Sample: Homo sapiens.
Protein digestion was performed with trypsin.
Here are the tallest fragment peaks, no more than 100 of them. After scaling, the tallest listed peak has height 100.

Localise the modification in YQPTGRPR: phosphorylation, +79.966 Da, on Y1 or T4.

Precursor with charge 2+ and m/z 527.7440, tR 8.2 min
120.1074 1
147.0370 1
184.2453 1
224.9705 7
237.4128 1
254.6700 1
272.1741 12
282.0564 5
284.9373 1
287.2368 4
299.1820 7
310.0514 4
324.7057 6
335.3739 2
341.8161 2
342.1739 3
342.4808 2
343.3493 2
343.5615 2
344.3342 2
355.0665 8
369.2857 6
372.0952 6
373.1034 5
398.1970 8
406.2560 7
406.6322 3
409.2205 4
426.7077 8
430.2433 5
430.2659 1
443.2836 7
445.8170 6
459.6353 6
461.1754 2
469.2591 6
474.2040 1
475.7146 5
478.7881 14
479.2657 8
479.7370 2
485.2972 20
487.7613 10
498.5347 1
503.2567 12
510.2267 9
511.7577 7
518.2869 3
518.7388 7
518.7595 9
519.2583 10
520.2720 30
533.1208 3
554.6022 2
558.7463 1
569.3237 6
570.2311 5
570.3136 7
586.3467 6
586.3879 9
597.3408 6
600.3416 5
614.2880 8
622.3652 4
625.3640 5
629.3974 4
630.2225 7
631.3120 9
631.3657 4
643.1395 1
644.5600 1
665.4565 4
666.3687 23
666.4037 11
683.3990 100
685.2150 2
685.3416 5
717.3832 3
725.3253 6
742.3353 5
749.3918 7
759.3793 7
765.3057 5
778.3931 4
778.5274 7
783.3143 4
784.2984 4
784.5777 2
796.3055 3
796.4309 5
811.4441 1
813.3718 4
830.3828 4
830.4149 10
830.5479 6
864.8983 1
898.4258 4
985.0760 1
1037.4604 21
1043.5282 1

Putting the modification on Y1 matches b2 at 372.0952, y5 at 586.3467 and y6 at 683.3990; putting it on T4 does not. Modified at Y1: Y(ph)QPTGRPR.

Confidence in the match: 0.99
Interpreted peaks: y2 = 272.1741, b2-NH3 = 355.0665, b2 = 372.0952, y4 = 485.2972, prec-H2O++ = 518.7388, y5-NH3 = 569.3237, y5 = 586.3467, y6-NH3 = 666.3687, y6 = 683.3990, b6-H2O = 765.3057, b6 = 783.3143, y7 = 811.4441